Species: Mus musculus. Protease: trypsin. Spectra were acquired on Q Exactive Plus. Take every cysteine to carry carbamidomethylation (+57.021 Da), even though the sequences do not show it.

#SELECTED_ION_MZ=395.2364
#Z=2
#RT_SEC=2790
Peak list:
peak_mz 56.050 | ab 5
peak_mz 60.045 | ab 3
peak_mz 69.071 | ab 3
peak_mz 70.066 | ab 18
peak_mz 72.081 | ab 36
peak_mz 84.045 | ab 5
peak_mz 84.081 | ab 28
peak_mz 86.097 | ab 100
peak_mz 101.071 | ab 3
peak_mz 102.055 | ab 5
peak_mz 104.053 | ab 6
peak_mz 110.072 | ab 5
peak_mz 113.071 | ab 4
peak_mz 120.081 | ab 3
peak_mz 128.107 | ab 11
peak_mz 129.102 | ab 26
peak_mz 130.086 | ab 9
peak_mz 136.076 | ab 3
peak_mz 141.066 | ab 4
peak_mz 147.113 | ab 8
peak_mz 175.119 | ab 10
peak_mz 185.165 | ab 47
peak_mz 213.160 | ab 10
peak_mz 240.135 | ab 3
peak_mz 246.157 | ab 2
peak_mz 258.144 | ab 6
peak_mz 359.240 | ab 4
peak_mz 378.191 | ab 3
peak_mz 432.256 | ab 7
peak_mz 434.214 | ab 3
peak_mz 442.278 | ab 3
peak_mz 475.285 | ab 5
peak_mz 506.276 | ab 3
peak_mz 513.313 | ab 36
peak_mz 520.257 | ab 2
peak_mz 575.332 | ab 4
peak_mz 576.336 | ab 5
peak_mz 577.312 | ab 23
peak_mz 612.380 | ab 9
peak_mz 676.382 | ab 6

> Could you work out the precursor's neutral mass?
788.458 Da [(m/z − 1.00728) × 2].

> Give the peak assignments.
imm V: 72.081
imm L/I: 86.097
imm M: 104.053
y1: 175.119
a2: 185.165
b2: 213.160
y2: 246.157
y3: 359.240
y4-CH4SO: 442.278
y4: 506.276
y5-CH4SO: 513.313
y5: 577.312
y6-CH4SO: 612.380
y6: 676.382

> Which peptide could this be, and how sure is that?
{"IVAM[+15.9949]IAR": 0.99}

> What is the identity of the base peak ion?
The signal at m/z 86.097 corresponds to imm L/I, namely the immonium ion of leucine or isoleucine.

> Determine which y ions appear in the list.
y1, y2, y3, y4, y5 and y6.